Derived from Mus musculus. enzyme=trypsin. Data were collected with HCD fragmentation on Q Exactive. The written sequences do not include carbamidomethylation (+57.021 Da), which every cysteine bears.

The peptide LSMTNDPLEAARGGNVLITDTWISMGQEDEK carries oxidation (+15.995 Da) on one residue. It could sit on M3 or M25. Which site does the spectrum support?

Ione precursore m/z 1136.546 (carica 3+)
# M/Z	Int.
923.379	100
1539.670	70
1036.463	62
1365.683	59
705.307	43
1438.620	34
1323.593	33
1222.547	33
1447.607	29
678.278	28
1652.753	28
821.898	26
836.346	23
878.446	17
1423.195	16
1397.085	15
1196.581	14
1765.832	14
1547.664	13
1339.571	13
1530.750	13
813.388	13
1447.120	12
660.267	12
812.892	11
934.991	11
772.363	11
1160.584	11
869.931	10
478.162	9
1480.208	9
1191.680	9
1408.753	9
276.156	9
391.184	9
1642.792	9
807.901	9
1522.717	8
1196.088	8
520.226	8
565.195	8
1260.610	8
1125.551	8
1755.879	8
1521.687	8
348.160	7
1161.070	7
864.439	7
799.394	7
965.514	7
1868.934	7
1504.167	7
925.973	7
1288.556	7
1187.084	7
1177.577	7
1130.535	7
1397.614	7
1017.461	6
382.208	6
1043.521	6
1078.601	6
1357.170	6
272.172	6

M3 accounts for y8 at 923.379, y9 at 1036.463 and y13 at 1539.670, which M25 cannot do. So it is M3: LSM(+15.99)TNDPLEAARGGNVLITDTWISMGQEDEK.

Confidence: almost certain
Fragment assignments:
276.156: y2
348.160: b3
391.184: y3
478.162: internal M(+15.99)TND
520.226: y4
660.267: b6-H2O
678.278: b6
705.307: y6
772.363: b15++
812.892: b16-H2O++
813.388: b16-NH3++
821.898: b16++
836.346: y7
869.931: b17-NH3++
878.446: b17++
923.379: y8
925.973: b18-H2O++
934.991: b18++
1017.461: b9
1036.463: y9
1130.535: p-H2O+++
1177.577: b22-H2O++
1187.084: y22-H2O++
1196.088: y22++
1196.581: y22++ isotope
1222.547: y10
1260.610: y23++
1323.593: y11
1357.170: y25-NH3++
1365.683: y25++
1423.195: y26++
1438.620: y12
1480.208: y27++
1530.750: y28++
1539.670: y13
1642.792: b16
1652.753: y14
1755.879: b17
1765.832: y15